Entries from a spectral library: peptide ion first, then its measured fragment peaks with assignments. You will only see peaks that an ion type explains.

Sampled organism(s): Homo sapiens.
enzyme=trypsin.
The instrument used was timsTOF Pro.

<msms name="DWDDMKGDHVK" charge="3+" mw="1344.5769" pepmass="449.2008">
<mz>274.12 383.25 417.14 424.66 432.19 456.23 532.17 555.29 615.78 683.39 814.43 1044.48</mz>
<intensity>31.9 20.8 24.2 13.1 17.1 17.6 15.2 94.1 29.2 86.7 13.3 100.0</intensity>
<assignment>"a2" "y3" "b3" "b7++" "internal-DMKG" "y8-H2O++" "b4" "y5" "y10++" "y6" "y7" "y9"</assignment>
</msms>
Confidence: 0.99